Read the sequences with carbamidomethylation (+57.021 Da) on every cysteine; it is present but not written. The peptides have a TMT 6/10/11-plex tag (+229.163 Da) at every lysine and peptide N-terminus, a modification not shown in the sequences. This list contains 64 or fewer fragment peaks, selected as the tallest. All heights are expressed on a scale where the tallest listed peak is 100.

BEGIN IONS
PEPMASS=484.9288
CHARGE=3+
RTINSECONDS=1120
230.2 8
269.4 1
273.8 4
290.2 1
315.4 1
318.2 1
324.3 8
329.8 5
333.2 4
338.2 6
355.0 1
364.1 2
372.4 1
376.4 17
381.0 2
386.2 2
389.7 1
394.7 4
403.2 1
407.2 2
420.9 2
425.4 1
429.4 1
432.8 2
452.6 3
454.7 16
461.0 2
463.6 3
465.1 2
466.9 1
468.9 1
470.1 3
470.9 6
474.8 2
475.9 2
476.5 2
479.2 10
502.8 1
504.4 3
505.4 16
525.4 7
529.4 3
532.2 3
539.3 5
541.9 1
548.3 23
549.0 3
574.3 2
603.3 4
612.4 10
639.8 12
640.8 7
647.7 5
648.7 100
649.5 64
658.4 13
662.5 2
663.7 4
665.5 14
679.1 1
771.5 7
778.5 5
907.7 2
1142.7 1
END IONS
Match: CRELCEK, probability 0.99
Chemical formula: C54[13C]8H107N15[15N]2O18S2; Calculated mass: 1451.7631 Da; Mass error: +1.0 ppm; Bonds covered: 5 of 6; Protein's organism: Mus musculus; Observed mass: 1451.765 Da; Order not shown by the fragments: C1-R2
Peak labels: 376.4 y1, 505.4 y2, 665.5 y3, 778.5 y4, 454.7 y5^2, 273.8 b2^2, 474.8 b5^2, 539.3 b6^2, 529.4 b2-17, 658.4 b3-17, 771.5 b4-17, 479.2 precursor-18^3

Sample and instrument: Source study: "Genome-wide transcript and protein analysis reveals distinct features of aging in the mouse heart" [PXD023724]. Sample origin: Mus musculus. Cross-sectional aging study of hearts from genetically diverse Diversity Outbred mice at 6, 12 and 18 months of age, combining transcriptome and TMT proteome data to find age-related changes and genetic loci modulating them. Ten mice of mixed age and sex were labelled per TMT 10-plex batch, and each batch was fractionated. Sample details: strain: Diversity Outbred; material: heart; mixed in run: 10 mice of ages 6, 12 and 18 months, both sexes. Digestion: trypsin. The measurements used Orbitrap Fusion as the mass spectrometer and CID for fragmentation. The fragment scans are low resolution (about ±0.5 m/z).